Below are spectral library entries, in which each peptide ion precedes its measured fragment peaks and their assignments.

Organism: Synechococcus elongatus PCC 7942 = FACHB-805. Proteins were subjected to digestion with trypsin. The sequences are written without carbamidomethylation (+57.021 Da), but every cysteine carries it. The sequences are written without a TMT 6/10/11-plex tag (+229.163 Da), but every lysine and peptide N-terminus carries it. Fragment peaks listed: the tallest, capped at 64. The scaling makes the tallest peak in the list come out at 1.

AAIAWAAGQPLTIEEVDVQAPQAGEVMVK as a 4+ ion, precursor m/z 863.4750
110.0718 0.27,
115.0871 0.20 "internal AA-CO",
120.0813 0.29,
136.0759 0.24,
143.0817 0.08 "internal AA",
155.0818 0.08,
159.0919 0.42 "imm. W",
175.1192 0.29,
183.1496 0.24 "internal PL-CO",
186.0876 0.12 "internal GQ",
187.1080 0.10 "internal VD-CO",
187.1443 0.10 "internal LT-CO",
197.1287 0.11 "internal LT-H2O",
198.1240 0.09 "internal QP-CO",
200.1032 0.13 "internal QA",
211.1444 0.20 "internal PL",
215.1031 0.12 "internal VD",
215.1393 0.15 "internal LT",
226.1189 0.52 "internal QP",
227.1029 0.10,
228.1344 0.09 "internal VQ",
230.1705 0.73 "whole tag",
248.1810 0.39,
257.1245 0.13 "internal AGQ",
259.0929 0.09 "internal EE",
294.1815 0.47 "internal PLT-H2O",
297.1562 0.27 "internal QAP",
301.2076 0.11 "b(1)",
312.1920 0.26 "internal PLT",
345.1978 0.11,
371.7265 0.22,
372.2450 0.23 "b(2)",
376.2762 0.89 "y(1)",
407.2457 0.30,
442.7635 0.12,
472.2881 0.08,
475.3446 0.53 "y(2)",
483.2197 0.15 "internal PQAGE",
485.3290 0.38 "b(3)",
554.3199 0.11 "internal PLTIE",
556.3661 1.00 "b(4)",
594.3378 0.15 "y(9)²⁺",
606.3851 0.64 "y(3)",
621.3077 0.09,
683.3613 0.14 "internal PLTIEE",
684.4252 0.18,
705.4534 0.33 "y(4)",
714.4497 0.11 "a(5)",
735.3961 0.09,
742.4449 0.56 "b(5)",
813.4825 0.56 "b(6)",
818.4626 0.11,
834.4952 0.09 "y(5)",
836.4427 0.10,
884.5190 0.33 "b(7)",
891.5175 0.38 "y(6)",
897.4568 0.18,
941.5416 0.24 "b(8)",
958.5668 0.19,
962.5555 0.32 "y(7)",
1041.6082 0.09 "a(9)",
1069.6002 0.70 "b(9)",
1187.6672 0.53 "y(9)",
1258.7047 0.11 "y(10)"
Confidence: 99%

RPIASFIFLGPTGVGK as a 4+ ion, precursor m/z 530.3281
110.0717 0.07,
120.0812 0.46 "imm. F",
125.1074 0.05,
136.0759 0.42,
138.0550 0.06,
155.0817 0.04,
171.1132 0.03,
175.1190 0.13,
181.0974 0.05,
212.0309 0.20,
230.1704 0.37 "whole tag",
233.1321 0.03,
238.1189 0.04,
247.1970 0.05,
248.1810 0.23,
255.1453 0.03,
272.1718 0.05,
287.1920 0.07,
341.6918 0.04,
355.6900 0.03,
365.2387 0.06,
372.2808 0.07,
376.2758 0.15 "y(1)",
393.2343 0.07,
400.2758 0.12,
405.3122 0.06,
433.2975 0.47 "y(2)",
437.2792 0.07,
438.2654 0.06,
451.2769 0.18 "b(6)²⁺",
464.2708 0.12,
484.2760 0.06,
493.8212 0.09,
498.2757 0.04,
502.3267 0.05,
505.2961 0.04,
507.8189 0.27 "b(7)²⁺",
521.2935 0.03,
532.3657 0.08 "y(3)",
547.3084 0.16,
547.3445 0.04,
563.3022 0.03,
565.3184 0.42,
567.3549 0.05,
581.3530 0.30 "b(8)²⁺",
589.3870 0.14 "y(4)",
637.8951 0.07 "b(9)²⁺",
652.3665 0.08,
666.4067 0.11 "b(10)²⁺",
690.4355 0.06 "y(5)",
700.3845 0.16,
710.3720 0.12,
728.3819 0.76,
771.4245 0.08,
781.4087 0.04,
799.4189 1.00,
873.5509 0.03 "a(6)",
882.4564 0.13,
895.4965 0.03,
901.5475 0.10 "b(6)",
946.4544 0.07,
986.6354 0.07 "a(7)",
1014.6327 0.06 "b(7)",
1161.7010 0.06 "b(8)"
Confidence: 99%

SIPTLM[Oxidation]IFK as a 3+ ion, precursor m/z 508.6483
110.0717 0.06,
112.1126 0.03,
120.0811 0.24 "imm. F",
125.1076 0.07,
136.0759 0.07,
143.0857 0.03,
169.1337 0.10,
173.1497 0.04,
175.1193 0.07,
180.1020 0.09,
181.0973 0.04,
188.1597 0.04,
197.1288 0.05,
202.0823 0.03,
225.2092 0.03,
230.1704 0.56 "whole tag",
233.1321 0.14 "internal LM[Oxidation]-CO",
233.1653 0.03,
247.1968 0.04,
248.1809 0.20,
261.1267 0.03 "internal LM[Oxidation]",
266.1863 0.03,
286.1222 0.04,
289.2075 0.04 "a(1)",
291.6948 0.06,
305.6921 0.05,
317.2024 0.26 "b(1)",
348.2364 0.28,
355.5322 0.03,
362.2340 0.09,
367.2707 0.13,
376.2759 0.65 "y(1)",
402.2920 0.17 "a(2)",
412.2754 0.06 "b(2)-H2O",
424.7844 0.03,
429.2836 0.04,
430.2864 0.80 "b(2)",
455.3022 0.06,
460.3020 0.03,
487.3144 0.04 "parent-CH4SO³⁺",
522.3408 0.04,
523.3446 1.00 "y(2)",
527.3396 0.05 "b(3)",
532.2926 0.03,
544.3286 0.05,
576.4066 0.03,
584.3612 0.12,
600.3931 0.10 "a(4)",
610.3766 0.42 "b(4)-H2O",
628.3871 0.59 "b(4)",
636.4283 0.39 "y(3)",
646.4119 0.08,
697.4442 0.03,
713.4768 0.12 "a(5)",
719.4656 0.18 "y(4)-CH4SO",
723.4616 0.06 "b(5)-H2O",
733.4119 0.04,
741.4709 0.33 "b(5)",
824.5078 0.05 "b(6)-CH4SO",
858.5252 0.03,
859.5238 0.14,
861.5347 0.10,
862.5320 0.13,
888.5049 0.05 "b(6)"
Confidence: 99%

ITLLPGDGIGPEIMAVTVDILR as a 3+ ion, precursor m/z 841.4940
120.0813 0.15,
136.0760 0.09,
143.1183 0.04 "internal GI-CO",
155.0818 0.38 "internal PG",
158.0927 0.04 "y(1)-NH3",
169.1339 0.03,
171.1131 0.03 "internal GI",
173.1288 0.03 "internal VT-CO",
175.1193 0.25 "y(1)",
197.1288 0.05,
199.1081 0.15 "internal PE-CO",
201.1237 0.06 "internal VT",
203.0853 0.04 "internal MA",
227.1030 0.37 "internal PE",
230.1706 0.22 "whole tag",
243.1343 0.03 "internal EI",
256.1295 0.08,
270.1087 0.25 "internal PGD",
271.1767 0.06 "y(2)-NH3",
284.1244 0.36 "internal GPE",
288.2034 0.06 "y(2)",
312.1920 0.03,
315.2597 0.08 "a(1)",
316.1506 0.08 "internal TVD",
327.1302 0.22 "internal PGDG",
340.1871 0.13 "internal PEI",
343.2546 0.17 "b(1)",
359.2130 0.08,
369.2135 0.07,
385.1357 0.29,
394.2089 0.07,
397.2086 0.04 "internal IGPE",
400.2762 0.03,
401.2874 0.34 "y(3)",
412.2193 0.08,
426.2917 0.03 "b(2)-H2O",
444.3023 0.32 "b(2)",
472.2972 0.10,
513.3603 0.05,
516.3143 0.07 "y(4)",
529.3914 0.10 "a(3)",
539.3757 0.08 "b(3)-H2O",
557.3862 0.66 "b(3)",
585.3812 0.10,
615.3829 0.07 "y(5)",
642.4753 0.09 "a(4)",
670.4701 1.00 "b(4)",
672.4119 0.07,
716.4302 0.20 "y(6)",
741.4342 0.03,
759.4451 0.05,
815.4988 0.20 "y(7)",
886.5359 0.32 "y(8)",
939.5723 0.13 "b(7)",
996.5933 0.27 "b(8)",
1017.5768 0.39 "y(9)",
1037.5359 0.22,
1081.6827 0.05 "a(9)",
1109.6777 0.13 "b(9)",
1130.6610 0.13 "y(10)",
1166.6986 0.09 "b(10)",
1259.7041 0.04 "y(11)",
1356.7581 0.11 "y(12)",
1413.7788 0.13 "y(13)"
Confidence: 90%

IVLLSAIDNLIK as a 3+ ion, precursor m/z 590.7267
110.0718 0.02,
120.0812 0.04,
136.0759 0.05,
157.1337 0.07 "internal AI-CO",
159.0766 0.04 "internal SA",
159.0919 0.03,
173.1498 0.02,
175.1190 0.03,
183.1130 0.10 "internal LS-H2O",
183.1495 0.09,
185.0559 0.03,
185.1287 0.03 "internal AI",
200.1395 0.06 "internal NL-CO",
201.1236 0.02 "internal LS",
211.1444 0.03,
228.1345 0.03 "internal NL",
229.1186 0.07 "internal ID",
230.0774 0.11 "internal DN",
230.1705 0.34 "whole tag",
248.1810 0.05,
296.1969 0.04,
298.1401 0.04,
300.1559 0.03 "internal AID",
315.2597 0.07 "a(1)",
331.2543 0.02,
343.1614 0.07 "internal IDN",
343.2544 0.19 "b(1)",
369.2601 0.21,
376.2759 1.00 "y(1)",
378.2652 0.05,
386.2608 0.02,
387.1875 0.04 "internal SAID",
390.7810 0.04,
404.7787 0.08,
411.2246 0.05,
414.3279 0.03 "a(2)",
442.3230 0.42 "b(2)",
489.3601 1.00 "y(2)",
499.3451 0.03,
527.4125 0.04 "a(3)",
555.4072 0.68 "b(3)",
600.3829 0.04,
602.4440 0.13 "y(3)",
612.4294 0.03,
640.4976 0.03 "a(4)",
641.4022 0.02,
668.4911 0.42 "b(4)",
699.4601 0.04 "y(4)-NH3",
713.4665 0.03,
716.4874 0.12 "y(4)",
737.5126 0.47 "b(5)-H2O",
755.5230 0.40 "b(5)",
780.5558 0.02,
798.5674 0.04 "a(6)",
808.5498 0.30 "b(6)-H2O",
814.4874 0.10 "y(5)-NH3",
826.5602 0.30 "b(6)",
831.5142 0.14 "y(5)",
842.5054 0.03,
939.6450 0.04 "b(7)",
971.5527 0.10,
1054.6719 0.11 "b(8)",
1084.6387 0.02,
1168.7133 0.04 "b(9)"
Confidence: 90%